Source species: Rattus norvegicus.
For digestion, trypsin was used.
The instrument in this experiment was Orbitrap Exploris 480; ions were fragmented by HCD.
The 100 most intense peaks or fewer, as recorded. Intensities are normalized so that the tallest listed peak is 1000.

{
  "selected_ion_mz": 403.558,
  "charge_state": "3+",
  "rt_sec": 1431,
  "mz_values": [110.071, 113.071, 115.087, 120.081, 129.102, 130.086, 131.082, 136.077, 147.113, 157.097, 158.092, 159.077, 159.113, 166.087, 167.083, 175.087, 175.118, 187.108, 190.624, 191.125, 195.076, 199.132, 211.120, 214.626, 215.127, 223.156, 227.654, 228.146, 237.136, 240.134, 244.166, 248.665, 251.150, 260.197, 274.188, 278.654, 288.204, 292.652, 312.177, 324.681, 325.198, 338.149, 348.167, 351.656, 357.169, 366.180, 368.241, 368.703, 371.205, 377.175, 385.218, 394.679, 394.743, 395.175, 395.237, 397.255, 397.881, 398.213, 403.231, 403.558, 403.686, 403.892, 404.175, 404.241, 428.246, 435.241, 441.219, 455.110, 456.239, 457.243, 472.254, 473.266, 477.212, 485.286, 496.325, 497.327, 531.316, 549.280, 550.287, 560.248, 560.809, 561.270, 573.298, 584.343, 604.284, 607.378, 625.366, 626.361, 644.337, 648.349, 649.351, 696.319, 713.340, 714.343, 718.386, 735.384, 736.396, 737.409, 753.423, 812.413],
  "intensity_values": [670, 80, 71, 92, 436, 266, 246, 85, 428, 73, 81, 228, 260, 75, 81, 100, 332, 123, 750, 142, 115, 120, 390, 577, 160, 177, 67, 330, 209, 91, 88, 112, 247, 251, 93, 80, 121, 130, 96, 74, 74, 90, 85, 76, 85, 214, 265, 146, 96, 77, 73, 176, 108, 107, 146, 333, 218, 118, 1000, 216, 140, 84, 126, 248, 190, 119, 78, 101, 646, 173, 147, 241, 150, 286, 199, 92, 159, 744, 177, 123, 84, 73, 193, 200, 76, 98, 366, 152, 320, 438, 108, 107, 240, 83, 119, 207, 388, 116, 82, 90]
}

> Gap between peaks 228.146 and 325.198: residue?
A difference of 97.052 is observed; it matches proline (P), residue mass 97.053.

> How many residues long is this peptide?
A total of 10 residues.

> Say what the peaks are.
147.113 [y(1)], 260.197 [y(2)], 397.255 [y(3)], 199.132 [y(3)++], 496.325 [y(4)], 248.665 [y(4)++], 625.366 [y(5)], 753.423 [y(6)], 228.146 [b(2)], 325.198 [b(3)], 456.239 [b(4)], 292.652 [b(5)++], 713.340 [b(6)], 812.413 [b(7)], 129.102 [y(1)-H2O], 130.086 [y(1)-NH3], 736.396 [y(6)-NH3], 368.703 [y(6)-NH3++], 211.120 [b(2)-NH3], 696.319 [b(6)-NH3], 348.167 [b(6)-H2O++], 428.246 [a(4)], 397.881 [precursor-NH3+++], 403.558 [precursor+++], 366.180 [int(EVH)], 110.071 [imm. H], 398.213 [precursor-NH3+++ iso1], 403.892 [precursor+++ iso1], 457.243 [b(4) iso1], 497.327 [y(4) iso1], 714.343 [b(6) iso1]

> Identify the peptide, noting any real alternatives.
ARPMQEVHIK - almost certain
Likely also present: TM[+15.9949]GC[+45.9877]LATTHSK/3 at m/z 404.51, with 371.205 [y(3)], 455.110 [b(4)], 472.254 [y(4)], 573.298 [y(5)], 644.337 [y(6)]